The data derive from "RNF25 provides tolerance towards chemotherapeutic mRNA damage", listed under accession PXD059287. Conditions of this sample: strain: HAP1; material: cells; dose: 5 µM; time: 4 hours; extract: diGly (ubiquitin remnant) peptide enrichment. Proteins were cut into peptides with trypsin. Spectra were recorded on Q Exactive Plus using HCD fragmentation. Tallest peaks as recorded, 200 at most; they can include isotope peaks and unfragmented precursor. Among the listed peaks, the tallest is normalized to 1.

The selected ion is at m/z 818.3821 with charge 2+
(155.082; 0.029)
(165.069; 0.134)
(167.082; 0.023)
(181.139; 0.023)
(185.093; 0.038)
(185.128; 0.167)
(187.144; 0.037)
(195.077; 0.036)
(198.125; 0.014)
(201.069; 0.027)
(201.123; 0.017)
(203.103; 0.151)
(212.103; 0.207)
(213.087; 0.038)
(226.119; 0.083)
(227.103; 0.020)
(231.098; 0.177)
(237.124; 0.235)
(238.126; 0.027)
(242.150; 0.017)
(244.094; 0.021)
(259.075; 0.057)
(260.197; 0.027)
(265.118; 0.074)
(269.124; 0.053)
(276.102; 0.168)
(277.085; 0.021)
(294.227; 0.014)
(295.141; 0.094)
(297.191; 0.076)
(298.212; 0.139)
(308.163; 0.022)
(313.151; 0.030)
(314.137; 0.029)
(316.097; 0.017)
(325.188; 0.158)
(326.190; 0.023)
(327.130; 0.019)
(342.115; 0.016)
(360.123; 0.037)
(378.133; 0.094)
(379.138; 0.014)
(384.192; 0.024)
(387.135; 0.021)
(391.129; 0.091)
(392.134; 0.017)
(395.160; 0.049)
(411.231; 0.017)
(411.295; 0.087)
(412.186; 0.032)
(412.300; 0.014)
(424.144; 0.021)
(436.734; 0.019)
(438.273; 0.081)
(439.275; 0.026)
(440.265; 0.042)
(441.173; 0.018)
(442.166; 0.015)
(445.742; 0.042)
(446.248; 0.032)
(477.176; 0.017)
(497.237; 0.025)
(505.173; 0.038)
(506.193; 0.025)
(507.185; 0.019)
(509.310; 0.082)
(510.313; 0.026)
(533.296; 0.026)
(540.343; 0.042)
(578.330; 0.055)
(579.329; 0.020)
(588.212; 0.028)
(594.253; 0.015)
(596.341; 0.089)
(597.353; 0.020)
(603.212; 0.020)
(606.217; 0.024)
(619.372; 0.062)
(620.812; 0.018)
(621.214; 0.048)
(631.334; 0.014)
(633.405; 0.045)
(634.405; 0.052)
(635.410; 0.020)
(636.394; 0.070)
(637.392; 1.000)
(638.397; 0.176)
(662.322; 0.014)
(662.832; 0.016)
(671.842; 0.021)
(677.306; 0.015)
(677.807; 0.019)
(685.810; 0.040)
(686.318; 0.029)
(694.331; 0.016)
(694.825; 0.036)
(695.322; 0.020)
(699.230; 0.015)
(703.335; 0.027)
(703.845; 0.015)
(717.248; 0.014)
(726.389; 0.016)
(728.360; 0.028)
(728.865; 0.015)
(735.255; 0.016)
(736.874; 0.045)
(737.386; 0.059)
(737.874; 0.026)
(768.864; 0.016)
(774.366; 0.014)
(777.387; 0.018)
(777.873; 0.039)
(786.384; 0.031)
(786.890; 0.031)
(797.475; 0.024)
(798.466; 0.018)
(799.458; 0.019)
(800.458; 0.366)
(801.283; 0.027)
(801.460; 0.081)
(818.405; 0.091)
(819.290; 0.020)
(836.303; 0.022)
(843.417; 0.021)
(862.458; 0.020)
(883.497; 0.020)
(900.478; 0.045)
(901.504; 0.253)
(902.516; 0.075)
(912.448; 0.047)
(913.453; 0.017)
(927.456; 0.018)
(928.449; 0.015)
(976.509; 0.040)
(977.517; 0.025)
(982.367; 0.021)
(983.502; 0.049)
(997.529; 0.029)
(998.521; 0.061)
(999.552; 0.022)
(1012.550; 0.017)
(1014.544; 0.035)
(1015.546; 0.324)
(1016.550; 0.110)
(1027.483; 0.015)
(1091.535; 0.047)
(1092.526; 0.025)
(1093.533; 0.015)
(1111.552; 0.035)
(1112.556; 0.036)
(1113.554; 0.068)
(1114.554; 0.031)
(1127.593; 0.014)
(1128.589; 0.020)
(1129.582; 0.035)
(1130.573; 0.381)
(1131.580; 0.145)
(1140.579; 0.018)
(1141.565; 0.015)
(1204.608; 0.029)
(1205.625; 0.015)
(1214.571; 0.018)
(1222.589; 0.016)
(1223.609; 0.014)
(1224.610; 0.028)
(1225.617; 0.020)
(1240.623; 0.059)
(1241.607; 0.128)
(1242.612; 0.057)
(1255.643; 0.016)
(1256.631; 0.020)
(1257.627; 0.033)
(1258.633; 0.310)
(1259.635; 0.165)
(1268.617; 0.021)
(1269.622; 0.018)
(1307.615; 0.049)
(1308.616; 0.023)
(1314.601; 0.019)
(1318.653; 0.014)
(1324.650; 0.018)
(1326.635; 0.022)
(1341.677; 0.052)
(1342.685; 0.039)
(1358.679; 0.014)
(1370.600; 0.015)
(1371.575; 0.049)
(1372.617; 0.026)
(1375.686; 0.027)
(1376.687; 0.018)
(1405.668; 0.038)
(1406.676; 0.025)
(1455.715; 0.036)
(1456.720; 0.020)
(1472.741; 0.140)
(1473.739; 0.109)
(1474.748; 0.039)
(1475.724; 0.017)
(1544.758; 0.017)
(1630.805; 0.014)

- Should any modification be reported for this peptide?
  Yes, specifically oxidation on M3 and a heavy SILAC label on R13.

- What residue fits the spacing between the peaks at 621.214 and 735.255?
  The spacing of 114.041 matches asparagine (N), whose residue mass is 114.043.

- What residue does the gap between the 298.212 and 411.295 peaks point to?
  For a gap of 113.083, the match is leucine or isoleucine (L/I), with residue mass 113.084.

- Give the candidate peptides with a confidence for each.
  TEM[Oxidation]QDNTYPEILR[Label:13C(6)15N(4)] - 0.99

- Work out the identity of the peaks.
  637.392 is y5 | 1130.573 is y9 | 800.458 is y6 | 1015.546 is y8 | 1258.633 is y10 | 901.504 is y7 | 237.124 is int. TY-CO | 231.098 is b2 | 638.397 is y5+i | 276.102 is int. M[Oxidation]Q | 185.128 is y1 | 1259.635 is y10+i | 203.103 is a2 | 1131.580 is y9+i | 298.212 is y2 | 1241.607 is y10-NH3 | 1016.550 is y8+i | 378.133 is b3 | 391.129 is int. M[Oxidation]QD | 411.295 is y3 | 801.460 is y6+i | 265.118 is int. TY | 1113.554 is y9-NH3 | 998.521 is y8-NH3 | 1240.623 is y10-H2O | 259.075 is int. EM[Oxidation]-H2O | 1242.612 is y10-NH3+i | 1341.677 is y11-CH4SO | 621.214 is b5 | 540.343 is y4 | 1342.685 is y11-CH4SO+i | 505.173 is int. M[Oxidation]QDN | 213.087 is b2-H2O | 1405.668 is y11 | 360.123 is b3-H2O | 1112.556 is y9-H2O | 694.825 is y11-NH3^2 | 1114.554 is y9-NH3+i | 786.384 is precursor-CH4SO^2 | 786.890 is precursor-CH4SO^2+i | 314.137 is b3-CH4SO | 997.529 is y8-H2O | 703.335 is y11^2 | 238.126 is int. TY-CO+i | 506.193 is b4 | 1406.676 is y11+i | 836.303 is b7 | 277.085 is int. EM[Oxidation] | 244.094 is int. QD | 883.497 is y7-H2O | 603.212 is b5-H2O | 227.103 is int. PE | 695.322 is y11-NH3^2+i | 620.812 is y10-H2O^2 | 392.134 is int. M[Oxidation]QD+i | 735.255 is b6 | 694.331 is y11-H2O^2 | 412.300 is y3+i | 717.248 is b6-H2O | 379.138 is b3+i

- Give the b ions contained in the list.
  b2, b3, b4, b5, b6 and b7.